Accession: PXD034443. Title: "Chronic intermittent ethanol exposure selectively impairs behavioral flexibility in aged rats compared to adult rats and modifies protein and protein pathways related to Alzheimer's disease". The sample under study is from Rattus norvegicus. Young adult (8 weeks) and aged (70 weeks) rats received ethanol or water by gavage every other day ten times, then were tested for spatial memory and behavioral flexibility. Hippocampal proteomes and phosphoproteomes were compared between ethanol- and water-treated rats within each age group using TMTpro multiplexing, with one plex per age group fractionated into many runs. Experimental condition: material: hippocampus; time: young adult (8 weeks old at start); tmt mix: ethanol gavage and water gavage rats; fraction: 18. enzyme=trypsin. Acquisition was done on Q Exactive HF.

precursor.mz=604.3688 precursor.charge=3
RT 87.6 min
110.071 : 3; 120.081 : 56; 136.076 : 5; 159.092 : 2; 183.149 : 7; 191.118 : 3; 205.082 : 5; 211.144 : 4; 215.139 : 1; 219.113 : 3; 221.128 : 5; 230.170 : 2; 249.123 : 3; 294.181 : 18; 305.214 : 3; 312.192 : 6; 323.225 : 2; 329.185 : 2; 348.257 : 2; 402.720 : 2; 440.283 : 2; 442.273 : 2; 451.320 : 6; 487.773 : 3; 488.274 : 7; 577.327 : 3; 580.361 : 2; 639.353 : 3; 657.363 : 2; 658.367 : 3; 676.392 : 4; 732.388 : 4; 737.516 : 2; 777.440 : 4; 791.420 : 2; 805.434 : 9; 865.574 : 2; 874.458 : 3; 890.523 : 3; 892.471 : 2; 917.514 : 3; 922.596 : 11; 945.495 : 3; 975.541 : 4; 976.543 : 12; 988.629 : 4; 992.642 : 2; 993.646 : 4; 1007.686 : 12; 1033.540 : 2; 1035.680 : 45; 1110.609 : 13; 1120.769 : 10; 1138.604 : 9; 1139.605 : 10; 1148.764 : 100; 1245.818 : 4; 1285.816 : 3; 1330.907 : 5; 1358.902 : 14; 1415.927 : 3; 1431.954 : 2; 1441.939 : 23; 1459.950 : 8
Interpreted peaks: 205.082: y2, 737.516: b1, 865.574: b2, 922.596: b3, 1035.680: b4, 1148.764: b5, 1245.818: b6, 1358.902: b7, 1459.950: b8, 1441.939: b8-H2O, 1007.686: a4, 1120.769: a5, 1330.907: a7, 1431.954: a8, 183.149: internal LP-CO, 191.118: internal FA-CO, 211.144: internal LP, 215.139: internal LT, 219.113: internal FA, 221.128: internal TF-CO, 249.123: internal TF, 294.181: internal PLT-H2O, 312.192: internal PLT, 120.081: immonium F, 305.214: tag ion
Plausible peptides:
1) (tmtpro)-K(tmtpro)QGLLPLTFAD (0.99)
Molecular formula: C72[13C]14H141N15[15N]4O22; Matched intensity: 69%; Bonds covered: 9 of 10; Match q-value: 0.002; Source protein: Aconitate hydratase, mitochondrial (Aco2, Q9ER34); Protein's organism: Rattus norvegicus; Cleavage: one end was not made by the enzyme; Residues whose order the peaks leave open: A10-D11